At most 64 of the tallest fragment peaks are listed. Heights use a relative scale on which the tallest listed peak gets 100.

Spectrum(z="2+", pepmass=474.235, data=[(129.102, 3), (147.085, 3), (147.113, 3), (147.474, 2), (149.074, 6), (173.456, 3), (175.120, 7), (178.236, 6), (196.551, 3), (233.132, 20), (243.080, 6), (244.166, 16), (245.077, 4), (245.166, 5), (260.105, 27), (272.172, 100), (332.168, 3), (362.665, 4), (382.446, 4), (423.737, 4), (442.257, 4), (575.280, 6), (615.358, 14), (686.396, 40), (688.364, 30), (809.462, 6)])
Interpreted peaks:
* 175.120 = y1
* 272.172 = y2
* 575.280 = y5
* 688.364 = y6
* 260.105 = b2
* 243.080 = b2-NH3
Rank 1: MQLTSDPR
Probability correct: 95%
PTMs: none
Chemical formula: C38H66N12O14S
Calculated mass: 946.4542 Da
Explained intensity: 54%
Measured neutral mass: 946.455 Da
Order taken from the database: M1-Q2, T4-D6

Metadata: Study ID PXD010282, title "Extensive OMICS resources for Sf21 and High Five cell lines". The study covers Spodoptera frugiperda and Trichoplusia ni. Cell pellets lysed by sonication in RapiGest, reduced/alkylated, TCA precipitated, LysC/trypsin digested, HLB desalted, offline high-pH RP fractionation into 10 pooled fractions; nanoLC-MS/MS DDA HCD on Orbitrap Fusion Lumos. Sample conditions: strain: High Five; material: cells; extract: tryptic peptides, high pH reversed-phase prefractionated; method: MaxQuant Andromeda peak list, HCD FTMS. Digestion was done with trypsin. Fragments with a clear isotope pattern were recalculated as singly charged ions.